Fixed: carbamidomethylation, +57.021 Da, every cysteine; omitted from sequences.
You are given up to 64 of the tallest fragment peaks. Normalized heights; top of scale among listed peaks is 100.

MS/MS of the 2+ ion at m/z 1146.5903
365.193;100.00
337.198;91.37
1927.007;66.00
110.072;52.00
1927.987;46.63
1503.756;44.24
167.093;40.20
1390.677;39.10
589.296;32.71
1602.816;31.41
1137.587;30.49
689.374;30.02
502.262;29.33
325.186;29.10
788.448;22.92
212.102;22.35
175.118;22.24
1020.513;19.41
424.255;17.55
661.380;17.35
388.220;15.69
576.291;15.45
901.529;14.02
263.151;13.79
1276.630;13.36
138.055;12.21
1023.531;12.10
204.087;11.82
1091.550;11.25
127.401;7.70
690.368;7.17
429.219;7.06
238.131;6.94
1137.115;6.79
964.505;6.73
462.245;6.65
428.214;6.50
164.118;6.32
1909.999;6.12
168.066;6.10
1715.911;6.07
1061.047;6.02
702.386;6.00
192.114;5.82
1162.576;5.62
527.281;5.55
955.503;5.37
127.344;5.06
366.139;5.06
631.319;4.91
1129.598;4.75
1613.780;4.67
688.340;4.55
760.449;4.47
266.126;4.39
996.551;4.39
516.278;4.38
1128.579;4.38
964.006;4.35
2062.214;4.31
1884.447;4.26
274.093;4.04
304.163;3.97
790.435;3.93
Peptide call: VAGHPNIVINNAAGNFISPTER at M+1
Probability: 90%
Theoretical neutral mass: 2290.1818 Da
Share of listed intensity explained: 76%
Bonds covered: 16 of 21
Source protein: 2,4-dienoyl-CoA reductase [(3E)-enoyl-CoA-producing], mitochondrial (DECR1, Q16698)
Precursor neutral mass: 2291.166 Da (M+1 peak)
Fragment ions:
365.193  b4
337.198  a4
1927.007  y18
110.072  H immonium
1503.756  y14
1390.677  y13
589.296  y5
1602.816  y15
1137.587  precursor-NH3++
689.374  b7
502.262  y4
325.186  PNI internal
788.448  b8
212.102  PN internal
175.118  y1
1020.513  y9
424.255  PNIV internal
661.380  a7
576.291  b6
901.529  b9
1276.630  y12
1023.531  y19-H2O++
1091.550  y10
964.505  y18++ isotope
462.245  b5
1909.999  y18-NH3
1715.911  y16
1061.047  y20++
702.386  y6
1162.576  y11
955.503  y18-NH3++
760.449  a8
266.126  AGH internal
964.006  y18++
304.163  y2

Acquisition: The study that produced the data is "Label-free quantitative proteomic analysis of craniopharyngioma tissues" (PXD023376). Taxon: Homo sapiens. Recorded for this sample: material: tumor tissue; clinical group: papillary craniopharyngioma. The protease used was trypsin. The mass spectrometer used was Q Exactive Plus, with HCD as the fragmentation method.